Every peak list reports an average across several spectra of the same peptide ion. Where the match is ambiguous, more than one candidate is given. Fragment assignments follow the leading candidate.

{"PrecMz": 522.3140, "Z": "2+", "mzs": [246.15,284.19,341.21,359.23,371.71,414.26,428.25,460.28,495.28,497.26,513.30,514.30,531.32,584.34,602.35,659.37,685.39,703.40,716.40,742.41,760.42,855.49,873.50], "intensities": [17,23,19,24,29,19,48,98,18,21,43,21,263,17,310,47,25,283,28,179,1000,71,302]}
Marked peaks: 246.15 = y2 +AR, 359.23 = y3 +I, 460.28 = y4 +T, 531.32 = y5 +A, 602.35 = y6 +A, 703.40 = y7 +T, 760.42 = y8 +G, 873.50 = y9 +L, 284.19 = b3 +GLL, 341.21 = b4 +G, 513.30 = b6 +TA, 514.30 = y5-NH3, 742.41 = y8-H2O, 371.71 = y8-H2O(2+), 855.49 = y9-H2O, 428.25 = y9-H2O(2+), 495.28 = b6-H2O
Leading candidate: GLLGTAATIAR (prob. 0.99)
Theoretical neutral mass: 1042.6135 Da
Residues the ladder does not order: G1-L2, A10-R11

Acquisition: The biological source of the sample is Zea mays. Spectra were acquired by CID fragmentation.